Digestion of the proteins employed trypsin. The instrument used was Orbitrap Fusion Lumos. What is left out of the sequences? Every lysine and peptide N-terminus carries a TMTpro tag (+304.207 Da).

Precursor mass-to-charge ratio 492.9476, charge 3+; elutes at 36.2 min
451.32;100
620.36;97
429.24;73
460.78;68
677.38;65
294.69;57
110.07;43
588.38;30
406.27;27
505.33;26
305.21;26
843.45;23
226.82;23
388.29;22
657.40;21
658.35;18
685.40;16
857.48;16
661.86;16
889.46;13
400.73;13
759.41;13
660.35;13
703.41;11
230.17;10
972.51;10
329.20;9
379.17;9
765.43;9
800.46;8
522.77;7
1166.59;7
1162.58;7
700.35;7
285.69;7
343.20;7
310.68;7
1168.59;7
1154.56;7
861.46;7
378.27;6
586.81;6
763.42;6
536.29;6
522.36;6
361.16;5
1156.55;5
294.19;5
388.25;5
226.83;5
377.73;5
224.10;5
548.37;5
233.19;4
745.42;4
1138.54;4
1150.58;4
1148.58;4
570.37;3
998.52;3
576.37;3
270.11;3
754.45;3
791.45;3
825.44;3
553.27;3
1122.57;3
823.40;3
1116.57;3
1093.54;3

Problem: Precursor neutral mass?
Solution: 1475.821 Da, found by subtracting 1.00728 from the m/z and multiplying the difference by 3.

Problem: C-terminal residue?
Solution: Lysine, K.

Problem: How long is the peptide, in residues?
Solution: Residue count: 8.

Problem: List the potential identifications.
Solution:
1. TVDGPS[Formyl]HK: 0.90

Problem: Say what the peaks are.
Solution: 451.32 is y1, 620.36 is b3, 429.24 is y5++, 677.38 is b4, 294.69 is y2++, 110.07 is imm(H), 588.38 is y2, 406.27 is b1, 505.33 is b2, 305.21 is tag ion, 685.40 is y3-H2O, 857.48 is y5, 889.46 is b6, 400.73 is y4++, 703.41 is y3, 972.51 is y6, 800.46 is y4, 343.20 is y3-H2O++, 861.46 is a6, 378.27 is a1, 536.29 is y7++, 570.37 is y2-H2O, 270.11 is int(DGP)

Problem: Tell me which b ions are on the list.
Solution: b1, b2, b3, b4 and b6.